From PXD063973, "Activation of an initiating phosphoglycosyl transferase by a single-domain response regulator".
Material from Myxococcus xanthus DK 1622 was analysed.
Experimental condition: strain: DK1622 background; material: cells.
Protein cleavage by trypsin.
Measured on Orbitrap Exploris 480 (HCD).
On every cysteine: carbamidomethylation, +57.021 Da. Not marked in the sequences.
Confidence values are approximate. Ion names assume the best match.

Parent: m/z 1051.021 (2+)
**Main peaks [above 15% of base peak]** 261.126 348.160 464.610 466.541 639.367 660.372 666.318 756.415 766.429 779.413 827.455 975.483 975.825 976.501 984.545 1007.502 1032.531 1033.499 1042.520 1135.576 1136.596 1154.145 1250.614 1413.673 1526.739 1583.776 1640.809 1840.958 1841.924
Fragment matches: 1413.673 y12; 1250.614 y11; 1640.809 y15; 1135.576 y10; 1583.776 y14; 348.160 b3; 261.126 b2; 666.318 y5; 1042.520 precursor-NH3 2+; 779.413 y6; 1526.739 y13; 1007.502 y8
Likeliest peptide: IM(+15.99)SLGGLYN(+0.98)GADLLTNFER
P(correct): 99%
Other candidates: none
Mods: oxidation on M2 and deamidation on N9 | Chemical formula: C92H145N23O31S | Cleavages seen: 11 of 18 | Protein match: Peptidase, S8A (Subtilisin) subfamily (MXAN_0653, Q1DEK2) | Residues the ladder does not order: I1-M2, G10-A11, D12-L13, T15-R19